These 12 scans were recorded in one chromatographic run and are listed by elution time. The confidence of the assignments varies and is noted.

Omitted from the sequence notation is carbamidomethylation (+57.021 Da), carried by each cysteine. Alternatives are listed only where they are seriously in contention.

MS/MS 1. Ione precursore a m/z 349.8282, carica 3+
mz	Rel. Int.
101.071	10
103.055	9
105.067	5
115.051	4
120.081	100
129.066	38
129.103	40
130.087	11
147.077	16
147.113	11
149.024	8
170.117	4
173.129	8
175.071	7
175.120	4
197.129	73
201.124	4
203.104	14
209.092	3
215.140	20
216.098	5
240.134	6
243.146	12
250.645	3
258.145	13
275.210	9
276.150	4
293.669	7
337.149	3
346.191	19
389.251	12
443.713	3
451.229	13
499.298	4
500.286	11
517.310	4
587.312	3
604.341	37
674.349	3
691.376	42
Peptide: none found

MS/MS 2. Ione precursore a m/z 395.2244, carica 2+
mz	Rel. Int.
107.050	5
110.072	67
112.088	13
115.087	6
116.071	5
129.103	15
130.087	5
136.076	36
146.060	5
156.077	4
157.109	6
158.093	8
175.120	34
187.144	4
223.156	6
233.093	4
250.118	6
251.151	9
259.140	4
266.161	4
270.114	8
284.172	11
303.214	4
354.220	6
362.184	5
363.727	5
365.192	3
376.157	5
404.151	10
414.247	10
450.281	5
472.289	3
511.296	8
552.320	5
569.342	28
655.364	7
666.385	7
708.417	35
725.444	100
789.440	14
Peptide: unidentified

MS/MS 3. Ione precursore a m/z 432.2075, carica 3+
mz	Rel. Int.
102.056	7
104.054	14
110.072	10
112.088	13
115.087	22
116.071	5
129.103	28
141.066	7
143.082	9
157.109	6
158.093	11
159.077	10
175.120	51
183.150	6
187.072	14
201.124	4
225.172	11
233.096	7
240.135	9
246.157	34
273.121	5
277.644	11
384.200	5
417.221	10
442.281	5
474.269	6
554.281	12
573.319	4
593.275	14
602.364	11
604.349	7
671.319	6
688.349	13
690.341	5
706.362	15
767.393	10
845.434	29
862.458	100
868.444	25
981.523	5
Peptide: no confident match

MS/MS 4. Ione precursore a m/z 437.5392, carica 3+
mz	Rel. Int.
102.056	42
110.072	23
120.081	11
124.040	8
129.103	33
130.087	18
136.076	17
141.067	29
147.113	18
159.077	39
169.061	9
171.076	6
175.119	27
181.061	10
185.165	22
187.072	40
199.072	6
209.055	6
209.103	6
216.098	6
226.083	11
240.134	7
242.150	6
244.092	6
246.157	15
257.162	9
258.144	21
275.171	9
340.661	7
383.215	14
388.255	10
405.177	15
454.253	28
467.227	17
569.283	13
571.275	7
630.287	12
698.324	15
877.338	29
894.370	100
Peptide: no peptide assigned

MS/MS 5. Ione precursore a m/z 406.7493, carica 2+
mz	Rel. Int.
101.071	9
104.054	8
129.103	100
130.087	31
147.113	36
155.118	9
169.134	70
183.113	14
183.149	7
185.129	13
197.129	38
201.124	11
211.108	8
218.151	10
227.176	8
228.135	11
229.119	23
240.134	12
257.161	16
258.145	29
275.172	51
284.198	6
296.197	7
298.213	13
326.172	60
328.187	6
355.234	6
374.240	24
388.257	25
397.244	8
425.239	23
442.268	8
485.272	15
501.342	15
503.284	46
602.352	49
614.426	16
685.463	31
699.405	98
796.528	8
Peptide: IPVEVQK
How sure: very strong
Modified residues: none
Intensity explained: 61%
Backbone bonds with an ion: 6 of 6
Identified fragments:
y1+ +K: 147.113
y2+ +Q: 275.172
y3+ +V: 374.240
y4+ +E: 503.284
y5+ +V: 602.352
y6+ +P: 699.405
y1-H2O+: 129.103
y1-NH3+: 130.087
y2-H2O+: 257.161
y2-NH3+: 258.145
y4-H2O+: 485.272
a2+: 183.149
int(PVE): 326.172
int(VEV): 328.187
int(PVEV): 425.239
immonium Q: 101.071
Likely interfering peptide: KALLLGAK, 2+, precursor 407.28. Ions: y2+ 218.151, y4+ 388.257, y5+ 501.342, y6+ 614.426, y7+ 685.463

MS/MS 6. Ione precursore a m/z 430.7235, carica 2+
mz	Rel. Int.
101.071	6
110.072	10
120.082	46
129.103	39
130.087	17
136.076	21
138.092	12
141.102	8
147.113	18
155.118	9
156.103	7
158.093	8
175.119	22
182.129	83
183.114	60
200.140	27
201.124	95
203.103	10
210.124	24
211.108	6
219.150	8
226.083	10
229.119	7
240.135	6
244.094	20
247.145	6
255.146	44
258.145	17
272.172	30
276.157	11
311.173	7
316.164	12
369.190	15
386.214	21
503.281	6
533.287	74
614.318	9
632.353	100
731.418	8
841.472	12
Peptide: DLENIEK
How sure: weak
Competing matches: EVENLEK - very weak
Identified fragments for the first candidate:
y1+ +K: 147.113
y2+ +E: 276.157
y4+ +NI: 503.281
b2+ +DL: 229.119
y1-H2O+: 129.103
y1-NH3+: 130.087
y2-H2O+: 258.145
y5-H2O+: 614.318
b2-H2O+: 211.108
a2+: 201.124
Likely interfering peptide: QVVFNPR, 2+, precursor 430.24. Ions: y1+ 175.119, y2+ 272.172, y3+ 386.214, y4+ 533.287, y5+ 632.353, y6+ 731.418

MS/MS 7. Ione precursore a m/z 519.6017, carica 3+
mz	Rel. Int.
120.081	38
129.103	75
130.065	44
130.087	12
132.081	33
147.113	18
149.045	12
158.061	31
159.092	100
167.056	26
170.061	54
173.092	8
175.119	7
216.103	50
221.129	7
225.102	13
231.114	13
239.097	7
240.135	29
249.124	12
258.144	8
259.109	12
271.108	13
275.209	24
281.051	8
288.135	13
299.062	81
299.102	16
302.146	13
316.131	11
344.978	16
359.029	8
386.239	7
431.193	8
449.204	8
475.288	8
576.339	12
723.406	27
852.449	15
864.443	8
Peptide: not identified

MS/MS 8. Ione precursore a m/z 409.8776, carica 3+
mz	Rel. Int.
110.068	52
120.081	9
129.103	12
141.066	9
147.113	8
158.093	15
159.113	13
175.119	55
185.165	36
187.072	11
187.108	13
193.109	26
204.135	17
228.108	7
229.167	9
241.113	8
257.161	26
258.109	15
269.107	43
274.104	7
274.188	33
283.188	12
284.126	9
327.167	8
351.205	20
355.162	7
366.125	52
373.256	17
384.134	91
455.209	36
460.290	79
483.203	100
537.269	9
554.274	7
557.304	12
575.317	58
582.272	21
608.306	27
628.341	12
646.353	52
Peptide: HMDVVADSVVR
How sure: very strong
Modified residues: none
Intensity explained: 73%
Backbone bonds with an ion: 9 of 10
Identified fragments:
y1+ +R: 175.119
y2+ +V: 274.188
y3+ +V: 373.256
y4+ +S: 460.290
y5+ +D: 575.317
y6+ +A: 646.353
b2+ +HM: 269.107
b3+ +D: 384.134
b4+ +V: 483.203
b5+ +V: 582.272
y1-NH3+: 158.093
y2-NH3+: 257.161
y5-H2O+: 557.304
y6-H2O+: 628.341
y10-NH3++: 537.269
b3-H2O+: 366.125
a2+: 241.113
a4+: 455.209
a5+: 554.274
int(SV-CO): 159.113
int(AD): 187.072
int(SV): 187.108
int(ADS): 274.104

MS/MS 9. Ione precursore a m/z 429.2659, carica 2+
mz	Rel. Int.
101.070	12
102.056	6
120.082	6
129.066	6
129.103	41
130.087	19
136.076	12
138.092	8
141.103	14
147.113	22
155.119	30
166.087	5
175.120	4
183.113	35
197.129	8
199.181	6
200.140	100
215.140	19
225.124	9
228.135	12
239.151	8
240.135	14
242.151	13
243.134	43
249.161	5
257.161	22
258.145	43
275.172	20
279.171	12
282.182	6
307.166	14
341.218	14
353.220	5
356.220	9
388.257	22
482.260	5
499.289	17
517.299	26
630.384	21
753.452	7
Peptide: GAIINLQK isolated at M+1
How sure: very weak
Competing matches: NLITQIR - very weak
Identified fragments for the first candidate:
y1+ +K: 147.113
y2+ +Q: 275.172
y3+ +L: 388.257
b2+ +GA: 129.066
b3+ +I: 242.151
y1-H2O+: 129.103
y1-NH3+: 130.087
y2-H2O+: 257.161
y2-NH3+: 258.145
a2+: 101.070
int(IIN): 341.218

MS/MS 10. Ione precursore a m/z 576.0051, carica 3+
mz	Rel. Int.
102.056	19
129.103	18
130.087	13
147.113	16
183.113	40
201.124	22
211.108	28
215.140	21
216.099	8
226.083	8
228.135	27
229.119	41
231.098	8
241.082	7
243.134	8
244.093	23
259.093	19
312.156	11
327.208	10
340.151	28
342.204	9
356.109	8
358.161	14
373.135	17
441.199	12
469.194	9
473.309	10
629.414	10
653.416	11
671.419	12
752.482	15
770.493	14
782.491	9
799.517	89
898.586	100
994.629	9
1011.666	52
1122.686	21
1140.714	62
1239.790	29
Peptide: no reliable match
Part of the spectrum fits: LNEEVEIVGIRPTKK, 3+, precursor 575.67. Ions: y1+ 147.113, b2+ 228.135, y4+ 473.309, y5+ 629.414, y7+ 799.517, y8+ 898.586, y9+ 1011.666, y10+ 1140.714

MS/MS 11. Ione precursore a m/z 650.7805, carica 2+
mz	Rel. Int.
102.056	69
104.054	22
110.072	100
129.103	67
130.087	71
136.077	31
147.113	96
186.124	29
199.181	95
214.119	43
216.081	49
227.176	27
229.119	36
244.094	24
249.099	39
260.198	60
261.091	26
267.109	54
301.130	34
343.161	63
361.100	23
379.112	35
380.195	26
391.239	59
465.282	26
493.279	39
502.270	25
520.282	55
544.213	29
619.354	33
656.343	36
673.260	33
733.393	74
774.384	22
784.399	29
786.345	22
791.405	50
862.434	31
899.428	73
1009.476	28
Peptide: CMSMPLYREN
How sure: moderate
Identified fragments:
y6+: 791.405
y8+ +SM: 1009.476
b3+ +CMS: 379.112
y2-H2O+: 244.094
y6-NH3+: 774.384
b3-H2O+: 361.100
immonium E: 102.056
immonium M: 104.054
immonium Y: 136.077
Likely interfering peptide: LLEHYGADSTENVEMIK, 3+, precursor 650.32. Ions: y1+ 147.113, b2+ 227.176, y2+ 260.198, y3+ 391.239, b4+ 493.279, y4+ 520.282, b5+ 656.343, y6+ 733.393, b7+ 784.399, y7+ 862.434, b8+ 899.428

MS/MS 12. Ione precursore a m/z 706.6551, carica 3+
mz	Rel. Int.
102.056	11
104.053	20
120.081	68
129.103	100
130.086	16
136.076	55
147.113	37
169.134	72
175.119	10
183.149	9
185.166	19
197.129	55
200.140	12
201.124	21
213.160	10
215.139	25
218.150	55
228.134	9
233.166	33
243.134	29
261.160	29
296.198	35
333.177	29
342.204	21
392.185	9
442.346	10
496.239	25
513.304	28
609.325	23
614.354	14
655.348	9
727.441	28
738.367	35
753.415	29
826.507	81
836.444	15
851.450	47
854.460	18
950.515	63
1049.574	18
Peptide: unknown
Part of the spectrum fits: ISIKGDLVPLKADEVTPVVIEIYDAK, 4+, precursor 707.16. Ions: y1+ 147.113, b2+ 201.124, y2+ 218.150, y3+ 333.177, y4+ 496.239, y5+ 609.325, b6+ 614.354, y6+ 738.367, b8+ 826.507, y7+ 851.450, y8+ 950.515

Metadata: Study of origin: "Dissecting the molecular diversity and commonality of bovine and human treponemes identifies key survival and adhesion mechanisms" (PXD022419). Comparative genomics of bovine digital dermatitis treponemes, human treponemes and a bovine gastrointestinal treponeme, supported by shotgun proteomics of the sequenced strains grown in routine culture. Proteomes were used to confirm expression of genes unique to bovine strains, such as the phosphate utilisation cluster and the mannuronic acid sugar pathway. Sample details: material: cell pellet. Protein cleavage by trypsin. Mass spectrometer: Q Exactive.